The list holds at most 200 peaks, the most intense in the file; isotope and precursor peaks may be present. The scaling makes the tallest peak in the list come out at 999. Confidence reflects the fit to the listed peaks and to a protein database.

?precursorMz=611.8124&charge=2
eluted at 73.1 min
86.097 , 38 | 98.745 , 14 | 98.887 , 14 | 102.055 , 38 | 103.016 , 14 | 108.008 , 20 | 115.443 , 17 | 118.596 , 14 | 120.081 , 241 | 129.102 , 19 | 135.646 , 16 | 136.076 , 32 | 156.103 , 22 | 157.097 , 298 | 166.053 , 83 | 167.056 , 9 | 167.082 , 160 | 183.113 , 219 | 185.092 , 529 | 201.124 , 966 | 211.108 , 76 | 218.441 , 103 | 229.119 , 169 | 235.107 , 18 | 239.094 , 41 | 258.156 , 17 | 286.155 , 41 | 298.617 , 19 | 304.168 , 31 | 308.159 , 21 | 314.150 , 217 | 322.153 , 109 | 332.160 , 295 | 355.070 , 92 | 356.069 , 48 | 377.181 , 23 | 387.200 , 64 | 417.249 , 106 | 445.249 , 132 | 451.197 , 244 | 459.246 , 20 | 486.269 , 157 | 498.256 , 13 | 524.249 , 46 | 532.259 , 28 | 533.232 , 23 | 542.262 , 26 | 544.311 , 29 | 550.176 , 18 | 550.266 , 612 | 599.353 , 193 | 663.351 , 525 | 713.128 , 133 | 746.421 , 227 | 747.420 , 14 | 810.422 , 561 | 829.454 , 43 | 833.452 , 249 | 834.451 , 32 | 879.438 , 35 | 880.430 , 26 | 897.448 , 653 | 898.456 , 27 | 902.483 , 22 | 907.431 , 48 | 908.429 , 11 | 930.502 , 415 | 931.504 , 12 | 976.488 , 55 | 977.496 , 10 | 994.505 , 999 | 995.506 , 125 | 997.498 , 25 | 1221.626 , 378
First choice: EVPSFLVERM(ox) (almost certain)
Mods: oxidation on M10; Molecular formula: C54H87N13O17S; Backbone bonds with an ion: 8 of 9; Protein: Tectonic-like complex member MKS1 (MKS1, Q9NXB0); Neutral mass: 1221.610 Da
Marked peaks:
86.097 → immonium L/I
102.055 → a1
120.081 → immonium F
157.097 → int PS-CO
166.053 → y1
167.056 → y1 13C
167.082 → int PS-H2O
185.092 → int PS
201.124 → a2
211.108 → b2-H2O
229.119 → b2
235.107 → int SF
258.156 → y2-CH4SO
308.159 → b3-H2O
314.150 → int PSF-H2O
322.153 → y2
332.160 → int PSF
387.200 → y3-CH4SO
451.197 → y3
486.269 → y4-CH4SO
532.259 → y4-H2O
533.232 → y4-NH3
542.262 → b5-H2O
544.311 → int PSFLV
550.266 → y4
599.353 → y5-CH4SO
663.351 → y5
746.421 → y6-CH4SO
747.420 → y6-CH4SO 13C
810.422 → y6
833.452 → y7-CH4SO
834.451 → y7-CH4SO 13C
879.438 → y7-H2O
880.430 → y7-NH3
897.448 → y7
898.456 → y7 13C
930.502 → y8-CH4SO
931.504 → y8-CH4SO 13C
976.488 → y8-H2O
977.496 → y8-H2O 13C
994.505 → y8
995.506 → y8 13C

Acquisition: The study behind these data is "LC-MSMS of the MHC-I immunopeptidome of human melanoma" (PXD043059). Organism: Homo sapiens. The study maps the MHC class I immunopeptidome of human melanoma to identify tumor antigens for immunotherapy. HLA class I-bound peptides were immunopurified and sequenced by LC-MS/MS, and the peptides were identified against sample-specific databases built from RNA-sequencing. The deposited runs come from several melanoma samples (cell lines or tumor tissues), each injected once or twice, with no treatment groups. Sample details: extract: MHC class I immunoprecipitated peptides. No protease step here; the peptides were measured undigested. Recorded on orbitrap.